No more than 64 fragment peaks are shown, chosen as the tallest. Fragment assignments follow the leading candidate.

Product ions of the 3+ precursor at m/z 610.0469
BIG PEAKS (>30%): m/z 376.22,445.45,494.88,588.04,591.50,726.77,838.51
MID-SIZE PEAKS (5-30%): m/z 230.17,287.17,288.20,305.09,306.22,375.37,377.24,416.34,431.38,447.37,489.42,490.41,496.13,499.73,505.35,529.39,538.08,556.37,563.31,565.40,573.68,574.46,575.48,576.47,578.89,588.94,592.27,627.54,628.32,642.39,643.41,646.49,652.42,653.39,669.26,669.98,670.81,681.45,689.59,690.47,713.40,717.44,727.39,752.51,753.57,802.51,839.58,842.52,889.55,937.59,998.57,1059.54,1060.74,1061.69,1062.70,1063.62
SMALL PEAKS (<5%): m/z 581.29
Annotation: [(376.22, "y1"), (377.24, "y1 13C"), (416.34, "b2"), (447.37, "y2"), (499.73, "b8(2+)"), (556.37, "b9(2+)"), (575.48, "y3"), (627.54, "b11(2+)"), (646.49, "y4"), (713.40, "b5"), (717.44, "y5"), (726.77, "b13(2+)"), (998.57, "b8")]
Best candidate: [TMT6plex]-VSPSLTLAIAAQAK[TMT6plex] 0.90
Mods: a TMT 6/10/11-plex tag on the N-terminus and a TMT 6/10/11-plex tag on K14; Mass error: -2.5 ppm; Bonds covered: 8 of 13; Protein match: Aminotransferase (Synpcc7942_2545, Q31K44); Taxon: Synechococcus elongatus; Precursor neutral mass: 1827.119 Da

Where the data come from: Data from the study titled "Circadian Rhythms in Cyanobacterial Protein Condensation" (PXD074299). Organism of origin: Synechococcus elongatus PCC 7942 = FACHB-805. Sample details: strain: PCC 7942; time: dusk; extract: soluble supernatant fraction. Proteins were subjected to digestion with trypsin. The spectra come from Orbitrap Fusion Lumos, and fragmentation was by CID. Fragment tolerance: 0.5 m/z.